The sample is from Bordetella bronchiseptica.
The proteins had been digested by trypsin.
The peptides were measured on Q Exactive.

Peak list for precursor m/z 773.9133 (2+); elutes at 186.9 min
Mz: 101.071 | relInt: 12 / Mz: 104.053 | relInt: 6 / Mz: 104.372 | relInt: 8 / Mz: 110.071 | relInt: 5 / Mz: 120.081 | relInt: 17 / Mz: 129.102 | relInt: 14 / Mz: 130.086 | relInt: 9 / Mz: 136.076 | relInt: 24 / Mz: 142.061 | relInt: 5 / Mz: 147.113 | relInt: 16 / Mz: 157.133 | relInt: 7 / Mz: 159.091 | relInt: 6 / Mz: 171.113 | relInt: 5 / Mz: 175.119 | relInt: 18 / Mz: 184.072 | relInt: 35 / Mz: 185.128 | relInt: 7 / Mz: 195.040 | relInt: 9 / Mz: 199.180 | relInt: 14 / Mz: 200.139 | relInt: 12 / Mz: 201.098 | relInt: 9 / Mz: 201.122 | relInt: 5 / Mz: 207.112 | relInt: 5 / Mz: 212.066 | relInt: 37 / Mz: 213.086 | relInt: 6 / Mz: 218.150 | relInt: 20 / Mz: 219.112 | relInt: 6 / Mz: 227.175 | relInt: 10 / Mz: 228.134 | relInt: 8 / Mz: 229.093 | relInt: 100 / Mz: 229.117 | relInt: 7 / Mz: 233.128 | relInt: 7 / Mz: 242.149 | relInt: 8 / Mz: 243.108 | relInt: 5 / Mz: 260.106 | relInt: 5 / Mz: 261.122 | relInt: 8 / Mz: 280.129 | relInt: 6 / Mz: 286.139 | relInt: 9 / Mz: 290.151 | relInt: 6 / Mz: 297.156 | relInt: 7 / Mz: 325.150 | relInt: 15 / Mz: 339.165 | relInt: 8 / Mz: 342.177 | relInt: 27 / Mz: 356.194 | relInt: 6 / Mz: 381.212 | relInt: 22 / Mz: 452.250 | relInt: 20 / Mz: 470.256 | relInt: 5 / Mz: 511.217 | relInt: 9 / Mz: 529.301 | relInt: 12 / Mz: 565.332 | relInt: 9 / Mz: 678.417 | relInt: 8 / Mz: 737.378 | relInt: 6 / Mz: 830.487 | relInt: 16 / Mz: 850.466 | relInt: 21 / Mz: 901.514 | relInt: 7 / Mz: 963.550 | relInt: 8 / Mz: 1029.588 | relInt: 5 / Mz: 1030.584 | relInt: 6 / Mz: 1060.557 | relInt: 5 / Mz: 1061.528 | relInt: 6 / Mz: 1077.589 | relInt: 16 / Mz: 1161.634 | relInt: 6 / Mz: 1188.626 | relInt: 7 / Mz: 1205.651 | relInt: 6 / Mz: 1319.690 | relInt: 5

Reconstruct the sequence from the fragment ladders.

The precursor at m/z 773.9133, charge 2+, has a neutral mass of 1545.812 Da.

y ladder (C-terminus first), start = water + proton (19.018):
y1 147.113: +128.095 = K
y2 218.150: +71.037 = A
y3 381.212: +163.062 = Y
y4 452.250: +71.038 = A
y5 565.332: +113.082 = L/I
y6 678.417: +113.085 = L/I
y8 850.466: +172.049 = possibly D + G (order not shown)
y9 963.550: +113.084 = L/I
y10 1077.589: +114.039 = N
y11 1205.651: +128.062 = Q
From: last y ion; to: whole peptide (MH+); difference: 341.17 = an unresolved gap

b-ion ladder, read starting at the N-terminus, from a single proton (1.007):
b2 229.093: +228.086 = possibly M + P, or N + N (order not shown)
b3 342.177: +113.084 = L/I

What the steps support is [228.086]LQNL[172.049]LLAYAK; they leave the rest open. L stands for leucine or isoleucine, which have the same mass.

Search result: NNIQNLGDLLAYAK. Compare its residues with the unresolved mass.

- NN: calculated 228.086, observed 228.086
- GD: calculated 172.048, observed 172.049
Its calculated mass is 1545.815 Da, and the precursor gives 1545.812.

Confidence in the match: 0.99
Explained peaks:
mz,ion
101.071,imm Q
129.102,y1-H2O
130.086,y1-NH3
136.076,imm Y
147.113,y1
157.133,internal-LA-CO
171.113,internal-LG
185.128,internal-LA
199.180,internal-LL-CO
200.139,y2-H2O
201.098,a2
201.122,y2-NH3
212.066,b2-NH3
218.150,y2
227.175,internal-LL
228.134,internal-NI
229.093,b2
229.117,internal-DL
242.149,internal-IQ
243.108,internal-QN
286.139,internal-LGD
325.150,b3-NH3
342.177,b3
356.194,internal-NIQ
381.212,y3
452.250,y4
565.332,y5
678.417,y6
850.466,y8
963.550,y9
1060.557,y10-NH3
1077.589,y10
1188.626,y11-NH3
1205.651,y11